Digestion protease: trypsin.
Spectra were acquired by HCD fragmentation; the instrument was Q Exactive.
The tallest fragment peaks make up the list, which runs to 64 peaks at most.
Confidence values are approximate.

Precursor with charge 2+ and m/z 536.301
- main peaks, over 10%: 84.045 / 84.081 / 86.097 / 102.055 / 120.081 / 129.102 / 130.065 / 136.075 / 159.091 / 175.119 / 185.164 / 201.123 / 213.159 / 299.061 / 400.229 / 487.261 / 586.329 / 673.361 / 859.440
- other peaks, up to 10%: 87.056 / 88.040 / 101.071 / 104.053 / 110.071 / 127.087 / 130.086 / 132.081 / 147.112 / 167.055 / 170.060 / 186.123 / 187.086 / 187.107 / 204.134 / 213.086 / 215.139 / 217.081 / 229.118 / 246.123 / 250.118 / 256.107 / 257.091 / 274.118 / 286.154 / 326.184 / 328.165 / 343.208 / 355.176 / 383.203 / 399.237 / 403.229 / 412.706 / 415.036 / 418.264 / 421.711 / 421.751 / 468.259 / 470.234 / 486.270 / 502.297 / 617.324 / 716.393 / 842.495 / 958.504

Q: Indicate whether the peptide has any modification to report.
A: None.

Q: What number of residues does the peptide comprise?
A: It contains 10 residues.

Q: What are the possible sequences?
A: LVWSVSGPAR (confidence 99%)

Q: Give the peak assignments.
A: y1 (175.119); y3 (343.208); y4 (400.229); y5 (487.261); y6 (586.329); y7 (673.361); y8 (859.440); y9 (958.504); b2 (213.159); b3 (399.237); b4 (486.270); y3-NH3 (326.184); y4-NH3 (383.203); y5-NH3 (470.234); y8-NH3++ (421.711); b4-H2O (468.259); a2 (185.164); int. SV (187.107); int. WS-CO (246.123); int. WS-H2O (256.107); int. WS (274.118); int. VW (286.154); imm L/I (86.097); imm W (159.091)